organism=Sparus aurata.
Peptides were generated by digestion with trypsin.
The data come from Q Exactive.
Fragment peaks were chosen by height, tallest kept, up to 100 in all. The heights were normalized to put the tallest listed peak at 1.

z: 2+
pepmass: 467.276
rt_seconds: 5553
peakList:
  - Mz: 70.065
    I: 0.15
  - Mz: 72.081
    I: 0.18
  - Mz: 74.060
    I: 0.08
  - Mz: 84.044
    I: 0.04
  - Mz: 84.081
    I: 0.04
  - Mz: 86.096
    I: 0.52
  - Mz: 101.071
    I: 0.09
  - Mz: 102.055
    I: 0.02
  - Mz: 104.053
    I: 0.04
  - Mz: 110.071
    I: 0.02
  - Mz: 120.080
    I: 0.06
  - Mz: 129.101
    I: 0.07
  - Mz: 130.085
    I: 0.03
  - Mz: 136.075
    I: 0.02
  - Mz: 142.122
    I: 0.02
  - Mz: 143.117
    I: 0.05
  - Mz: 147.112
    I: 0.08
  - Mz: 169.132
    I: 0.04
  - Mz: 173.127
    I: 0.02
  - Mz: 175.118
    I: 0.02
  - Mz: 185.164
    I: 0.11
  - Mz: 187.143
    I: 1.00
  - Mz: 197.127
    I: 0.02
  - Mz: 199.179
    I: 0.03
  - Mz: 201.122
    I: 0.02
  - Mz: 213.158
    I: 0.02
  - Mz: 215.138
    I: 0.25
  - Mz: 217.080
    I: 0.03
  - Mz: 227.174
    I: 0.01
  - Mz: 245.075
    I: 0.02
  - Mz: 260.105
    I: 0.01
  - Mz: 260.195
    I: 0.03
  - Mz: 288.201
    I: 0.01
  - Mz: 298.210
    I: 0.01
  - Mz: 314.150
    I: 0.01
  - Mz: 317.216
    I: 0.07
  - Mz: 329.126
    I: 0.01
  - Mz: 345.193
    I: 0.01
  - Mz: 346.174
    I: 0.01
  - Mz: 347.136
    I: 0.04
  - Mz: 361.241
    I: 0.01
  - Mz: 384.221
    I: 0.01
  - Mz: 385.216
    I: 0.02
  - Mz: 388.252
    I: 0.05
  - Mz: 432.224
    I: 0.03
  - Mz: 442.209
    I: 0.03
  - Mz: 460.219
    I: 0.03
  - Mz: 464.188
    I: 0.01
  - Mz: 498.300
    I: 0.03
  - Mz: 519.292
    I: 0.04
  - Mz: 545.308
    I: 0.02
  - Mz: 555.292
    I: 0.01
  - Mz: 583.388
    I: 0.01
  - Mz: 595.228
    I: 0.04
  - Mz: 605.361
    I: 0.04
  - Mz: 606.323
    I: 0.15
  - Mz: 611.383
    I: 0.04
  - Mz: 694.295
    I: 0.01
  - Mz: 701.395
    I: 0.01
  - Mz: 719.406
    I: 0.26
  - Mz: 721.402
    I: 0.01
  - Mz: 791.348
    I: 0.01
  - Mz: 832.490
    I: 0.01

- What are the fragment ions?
  y1	147.112
y2	260.195
y3	317.216
y4	388.252
y5	519.292
y6	606.323
y7	719.406
y8	832.490
b2	215.138
y1-H2O	129.101
y1-NH3	130.085
y7-H2O	701.395
b2-H2O	197.127
a1	74.060
a2	187.143
internal LS-CO	173.127
internal LL-CO	199.179
internal LS	201.122
internal LL	227.174
internal MAG	260.105
internal SMAG	347.136
imm(K-NH3)	84.081
imm(L/I)	86.096
imm(M)	104.053

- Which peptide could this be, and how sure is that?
  #1 TLLSMAGIK (99%)
Likely also present: IRDLLPVMC(cam)ER, 3+, precursor 467.92. Ions: y1 175.118, b3 385.216, y3 464.188, b4 498.300, y4 595.228, b5 611.383, y5 694.295, y6 791.348